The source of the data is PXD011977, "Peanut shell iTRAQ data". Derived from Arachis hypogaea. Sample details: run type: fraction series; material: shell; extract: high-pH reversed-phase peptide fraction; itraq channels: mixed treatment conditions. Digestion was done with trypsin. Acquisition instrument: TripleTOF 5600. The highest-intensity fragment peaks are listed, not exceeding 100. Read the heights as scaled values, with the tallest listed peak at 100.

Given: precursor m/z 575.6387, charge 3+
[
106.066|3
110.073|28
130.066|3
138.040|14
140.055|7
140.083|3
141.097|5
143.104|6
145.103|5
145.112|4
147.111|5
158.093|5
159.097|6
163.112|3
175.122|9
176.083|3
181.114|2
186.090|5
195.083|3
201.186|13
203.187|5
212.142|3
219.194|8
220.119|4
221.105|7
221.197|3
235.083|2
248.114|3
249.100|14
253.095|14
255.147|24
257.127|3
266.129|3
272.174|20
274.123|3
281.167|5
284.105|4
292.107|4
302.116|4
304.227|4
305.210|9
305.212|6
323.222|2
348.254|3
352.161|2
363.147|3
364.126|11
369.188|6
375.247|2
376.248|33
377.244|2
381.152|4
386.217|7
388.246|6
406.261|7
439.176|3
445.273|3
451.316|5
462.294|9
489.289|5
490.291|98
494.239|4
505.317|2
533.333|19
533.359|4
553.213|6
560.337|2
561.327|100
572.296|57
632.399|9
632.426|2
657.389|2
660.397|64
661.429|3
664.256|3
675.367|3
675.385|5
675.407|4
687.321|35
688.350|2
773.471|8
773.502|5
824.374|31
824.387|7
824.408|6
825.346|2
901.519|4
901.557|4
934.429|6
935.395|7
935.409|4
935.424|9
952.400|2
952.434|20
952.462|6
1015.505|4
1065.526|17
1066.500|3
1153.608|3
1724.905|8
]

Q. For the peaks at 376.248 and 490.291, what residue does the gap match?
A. It works out to 114.043, which fits asparagine (N) (residue mass 114.043).

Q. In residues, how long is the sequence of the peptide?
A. 12 amino acid residues.

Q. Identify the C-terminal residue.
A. Arginine [R].

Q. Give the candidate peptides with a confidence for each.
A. (+304.21)-ANAVIQHDWNPR (very strong, 99%)

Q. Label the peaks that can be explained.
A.
m/z 175.122: y1
m/z 272.174: y2
m/z 386.217: y3
m/z 572.296: y4
m/z 687.321: y5
m/z 824.374: y6
m/z 952.434: y7
m/z 1065.526: y8
m/z 376.248: b1
m/z 490.291: b2
m/z 561.327: b3
m/z 660.397: b4
m/z 773.471: b5
m/z 901.557: b6
m/z 1153.608: b8
m/z 158.093: y1-NH3
m/z 255.147: y2-NH3
m/z 369.188: y3-NH3
m/z 934.429: y7-H2O
m/z 935.409: y7-NH3
m/z 348.254: a1
m/z 462.294: a2
m/z 533.333: a3
m/z 632.399: a4
m/z 1724.905: parent
m/z 253.095: internal HD
m/z 381.152: internal QHD
m/z 494.239: internal IQHD
m/z 553.213: internal HDWN
m/z 110.073: immonium H
m/z 305.212: whole tag

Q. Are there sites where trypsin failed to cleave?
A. None present.

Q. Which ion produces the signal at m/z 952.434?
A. mz=952.434; ion=y7; description=the last 7 residues (QHDWNPR), charge 1+

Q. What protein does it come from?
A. Mitochondrial outer membrane protein porin (Ahy_A03g010952, A0A445DP69), residues 296 to 307.